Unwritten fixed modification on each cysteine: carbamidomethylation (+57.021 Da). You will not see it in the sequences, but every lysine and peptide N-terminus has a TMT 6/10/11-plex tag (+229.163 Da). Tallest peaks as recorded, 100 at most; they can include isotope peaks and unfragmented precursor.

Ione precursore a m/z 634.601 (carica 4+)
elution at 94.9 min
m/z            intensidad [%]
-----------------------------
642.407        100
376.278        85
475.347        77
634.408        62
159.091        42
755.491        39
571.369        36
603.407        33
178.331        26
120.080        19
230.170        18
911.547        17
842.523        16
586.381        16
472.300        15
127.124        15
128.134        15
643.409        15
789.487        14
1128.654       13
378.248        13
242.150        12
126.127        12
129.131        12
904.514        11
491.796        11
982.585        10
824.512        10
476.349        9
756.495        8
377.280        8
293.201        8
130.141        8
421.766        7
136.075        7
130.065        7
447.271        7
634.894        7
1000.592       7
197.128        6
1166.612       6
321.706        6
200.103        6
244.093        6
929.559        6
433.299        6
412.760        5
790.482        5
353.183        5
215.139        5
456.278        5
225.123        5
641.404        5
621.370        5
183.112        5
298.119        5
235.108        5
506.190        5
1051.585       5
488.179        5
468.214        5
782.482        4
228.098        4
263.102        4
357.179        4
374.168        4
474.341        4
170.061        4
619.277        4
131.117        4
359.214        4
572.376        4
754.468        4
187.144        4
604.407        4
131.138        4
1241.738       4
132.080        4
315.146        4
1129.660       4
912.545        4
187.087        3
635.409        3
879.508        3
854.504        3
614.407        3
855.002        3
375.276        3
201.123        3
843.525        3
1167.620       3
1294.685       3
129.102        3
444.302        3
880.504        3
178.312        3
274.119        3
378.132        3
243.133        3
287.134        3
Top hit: EIVAISSAQLQDFDWQVK (confidence 99%)
PTMs: only the fixed ones; Elemental formula: C110[13C]8H185N25[15N]2O34; Matched intensity: 73%; Cleavages seen: 17 of 17; Source protein: COMM domain-containing protein 8 (COMMD8, Q9NX08); Taxon: Homo sapiens; Observed mass: 2534.375 Da
Assignments: 376.278 = y1 +K, 475.347 = y2 +V, 603.407 = y3 +Q, 789.487 = y4 +W, 904.514 = y5 +D, 1051.585 = y6 +F, 1166.612 = y7 +D, 359.214 = b1 +E, 472.300 = b2 +I, 571.369 = b3 +V, 642.407 = b4 +A, 755.491 = b5 +I, 842.523 = b6 +S, 929.559 = b7 +S, 1000.592 = b8 +A, 1128.654 = b9 +Q, 1241.738 = b10 +L, 586.381 = y3-NH3, 824.512 = b6-H2O, 911.547 = b7-H2O, 982.585 = b8-H2O, 444.302 = a2, 614.407 = a4, 183.112 = int IS-H2O, 200.103 = int AQ, 201.123 = int IS, 235.108 = int DF-CO, 242.150 = int QL, 244.093 = int QD, 263.102 = int DF, 287.134 = int SAQ, 315.146 = int WQ, 357.179 = int LQD, 374.168 = int SSAQ, 378.132 = int DFD, 506.190 = int QDFD, 120.080 = imm. F, 159.091 = imm. W, 230.170 = tag ion, 126.127 = reporter ion, 127.124 = reporter ion, 128.134 = reporter ion, 129.131 = reporter ion, 130.141 = reporter ion, 131.138 = reporter ion, 377.280 = y1 M+1, 476.349 = y2 M+1, 572.376 = b3 M+1, 604.407 = y3 M+1, 643.409 = b4 M+1, 756.495 = b5 M+1, 843.525 = b6 M+1, 912.545 = b7-H2O M+1, 1129.660 = b9 M+1, 1167.620 = y7 M+1

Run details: Organism(s): Homo sapiens. Sample details: material: cultured cells. Proteins were cut into peptides with trypsin. Note that the data were acquired on Orbitrap Fusion Lumos with HCD fragmentation.